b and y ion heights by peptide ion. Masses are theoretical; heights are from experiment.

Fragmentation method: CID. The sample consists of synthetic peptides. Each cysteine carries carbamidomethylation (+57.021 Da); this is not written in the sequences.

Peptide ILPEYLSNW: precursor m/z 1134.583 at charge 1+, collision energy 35
319.140 2 y2
324.228 1 b3
406.172 6 y3
453.271 7 b4
519.256 14 y4
616.334 102 b5
682.320 60 y5
729.418 204 b6
811.362 5 y6
816.450 75 b7
908.415 999 y7
930.493 170 b8
1021.499 11 y8

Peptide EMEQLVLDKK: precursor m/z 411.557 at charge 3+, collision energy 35
138.108 58 y2++
147.113 25 y1
195.621 44 y3++
252.163 302 y4++
261.090 7 b2
275.208 84 y2
301.697 431 y5++
358.239 531 y6++
390.133 380 b3
422.269 539 y7++
486.790 999 y8++
503.319 90 y4
518.192 12 b4
543.779 3 b9++
552.310 37 y9++
602.387 13 y5
631.276 12 b5
715.471 1 y6
730.344 10 b6
843.428 1 b7
843.530 1 y7
958.455 2 b8

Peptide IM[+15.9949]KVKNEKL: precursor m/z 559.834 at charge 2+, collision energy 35
260.197 53 y2
261.127 77 b2
389.222 49 b3
389.239 49 y3
429.774 69 y7++
430.239 69 b7++
488.290 100 b4
494.286 999 b8++
503.282 354 y4
503.292 354 y8++
616.385 17 b5
631.377 105 y5
730.428 147 b6
730.446 147 y6
858.541 216 y7
859.471 212 b7
987.566 1 b8
1005.576 9 y8

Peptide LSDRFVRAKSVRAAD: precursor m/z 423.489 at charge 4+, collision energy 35
134.045 13 y1
201.123 6 b2
205.082 3 y2
236.629 1 b4++
266.148 1 y5++
273.156 1 y8+++
276.119 1 y3
292.168 7 b7+++
309.664 9 y6++
310.164 9 b5++
315.847 12 b8+++
316.150 12 b3
325.189 1 y9+++
358.545 9 b9+++
359.698 2 b6++
373.711 4 y7++
387.556 7 b10+++
407.235 8 y11+++
409.230 4 y8++
432.220 24 y4
437.748 4 b7++
459.269 212 y12+++
472.613 21 b12+++
487.281 13 y9++
496.292 17 b13+++
497.611 142 y13+++
519.971 93 b14+++
526.622 999 y14+++
531.289 13 y5
536.815 2 y10++
610.349 4 y11++
618.321 10 y6
619.320 5 b5
630.365 1 b11++
688.399 1 y12++
708.415 1 b12++
718.388 1 b6
743.934 1 b13++
746.416 1 y7
789.429 1 y14++
817.453 1 y8
945.526 1 b8

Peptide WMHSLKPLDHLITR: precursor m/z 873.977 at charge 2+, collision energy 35
276.167 16 y2
318.127 5 b2
389.251 16 y3
434.256 5 y7++
455.186 106 b3
482.782 4 y8++
497.271 21 b8++
502.335 18 y4
542.218 67 b4
546.830 5 y9++
603.372 5 y10++
623.313 8 b10++
639.394 751 y5
646.888 37 y11++
655.302 252 b5
679.856 8 b11++
715.417 423 y12++
736.398 17 b12++
754.421 41 y6
780.938 64 y13++
783.397 144 b6
786.921 18 b13++
867.505 24 y7
880.450 2 b7
964.557 999 y8
993.534 21 b8
1092.652 343 y9
1108.561 341 b9
1205.736 107 y10
1245.620 12 b10
1292.769 138 y11
1358.704 15 b11
1429.827 20 y12
1471.788 14 b12
1560.868 1 y13
1572.836 14 b13

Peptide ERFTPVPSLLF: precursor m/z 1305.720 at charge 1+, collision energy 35
392.254 5 y3
433.219 16 b3
479.286 5 y4
534.267 25 b4
576.339 215 y5
631.320 8 b5
675.408 5 y6
730.388 83 b6
772.460 65 y7
827.441 29 b7
873.508 36 y8
914.473 62 b8
1020.576 13 y9
1027.557 178 b9
1140.641 841 b10
1176.678 999 y10

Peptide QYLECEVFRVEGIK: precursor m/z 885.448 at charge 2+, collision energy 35
260.197 37 y2
292.129 72 b2
317.218 619 y3
405.213 206 b3
446.261 393 y4
474.287 19 y8++
534.256 115 b4
545.329 273 y5
613.287 96 b9++
618.824 373 y10++
662.821 138 b10++
683.345 445 y11++
694.286 84 b5
701.430 715 y6
727.343 158 b11++
739.887 722 y12++
755.853 785 b12++
812.395 960 b13++
821.419 999 y13++
823.329 301 b6
848.499 866 y7
922.398 142 b7
947.567 547 y8
1069.466 128 b8
1076.610 328 y9
1225.567 279 b9
1236.641 945 y10
1324.635 344 b10
1365.683 547 y11
1453.678 827 b11
1478.767 428 y12
1510.699 221 b12
1623.784 404 b13
1641.830 24 y13

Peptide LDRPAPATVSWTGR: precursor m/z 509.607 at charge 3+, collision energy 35
167.098 3 y3++
175.119 7 y1
193.113 1 b3++
229.118 5 b2
232.140 86 y2
260.137 22 y4++
277.158 5 b5++
303.653 99 y5++
325.685 22 b6++
333.188 178 y3
353.188 116 y6++
361.203 48 b7++
385.219 9 b3
403.711 69 y7++
411.727 171 b8++
439.230 83 y8++
461.261 999 b9++
482.272 49 b4
487.756 40 y9++
504.777 9 b10++
519.267 439 y4
523.275 1 y10++
553.309 51 b5
597.817 199 b11++
606.299 879 y5
648.341 193 b12++
649.852 23 y12++
650.362 12 b6
676.852 7 b13++
705.368 67 y6
707.365 9 y13++
721.399 76 b7
806.416 23 y7
822.447 110 b8
877.453 10 y8
921.515 57 b9
974.505 1 y9
1008.547 10 b10
1194.627 1 b11

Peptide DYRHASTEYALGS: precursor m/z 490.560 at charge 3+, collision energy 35
163.071 34 y2
218.103 1 b3++
276.155 15 y3
279.098 2 b2
286.632 7 b4++
322.151 27 b5++
347.193 7 y4
365.667 30 b6++
416.191 17 b7++
435.199 16 b3
480.712 16 b8++
510.256 3 y5
518.241 2 y10++
562.244 102 b9++
572.258 17 b4
596.291 8 y11++
597.762 433 b10++
643.295 11 b5
654.304 999 b11++
677.823 9 y12++
682.815 523 b12++
730.327 4 b6
740.346 1 y7
827.378 1 y8
831.374 1 b7
960.417 1 b8
1123.480 1 b9
1194.517 4 b10

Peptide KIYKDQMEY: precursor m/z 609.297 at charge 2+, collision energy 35
182.081 48 y1
242.186 112 b2
267.176 1 b4++
311.124 76 y2
324.689 4 b5++
405.250 259 b3
442.164 76 y3
454.239 108 b7++
488.708 3 y7++
518.760 812 b8++
533.345 177 b4
545.250 17 y8++
570.223 131 y4
648.372 170 b5
685.250 30 y5
776.430 163 b6
813.345 232 y6
907.471 472 b7
976.408 999 y7
1036.513 156 b8
1089.492 744 y8

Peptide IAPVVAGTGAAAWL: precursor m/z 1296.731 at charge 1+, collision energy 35
381.250 1 b4
460.255 1 y4
480.318 9 b5
531.293 1 y5
551.355 15 b6
588.314 3 y6
608.377 6 b7
689.362 9 y7
709.424 18 b8
746.383 51 y8
766.446 29 b9
817.420 44 y9
837.483 100 b10
908.520 211 b11
916.489 40 y10
979.557 552 b12
1015.557 1 y11
1112.610 237 y12
1165.636 999 b13
1183.647 10 y13

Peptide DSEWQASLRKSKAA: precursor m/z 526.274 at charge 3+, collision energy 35
161.092 4 y2
203.066 55 b2
289.187 4 y3
330.711 14 y6++
332.109 44 b3
376.219 15 y4
387.253 31 y7++
430.769 156 y8++
466.288 237 y9++
504.314 27 y5
518.188 40 b4
530.317 38 y10++
537.254 3 b9++
601.302 6 b10++
623.357 999 y11++
644.818 5 b11++
646.247 13 b5
660.415 5 y6
687.878 495 y12++
708.865 43 b12++
717.284 14 b6
731.394 32 y13++
744.384 28 b13++
773.499 3 y7
804.316 3 b7
860.531 10 y8
917.400 1 b8
931.568 7 y9
1059.627 1 y10
1073.501 1 b9
1201.596 1 b10

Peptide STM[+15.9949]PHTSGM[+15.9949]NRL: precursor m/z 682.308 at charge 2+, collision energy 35
288.203 5 y2
336.122 62 b3
336.145 62 b6++
402.246 43 y3
433.175 9 b4
466.224 246 y8++
514.751 650 y9++
538.710 7 b10++
549.281 32 y4
570.234 138 b5
588.268 466 y10++
606.303 174 y5
616.761 258 b11++
638.792 73 y11++
671.282 81 b6
693.335 263 y6
758.314 40 b7
794.383 410 y7
815.335 14 b8
931.441 69 y8
962.371 18 b9
1028.494 999 y9
1076.414 6 b10
1175.530 4 y10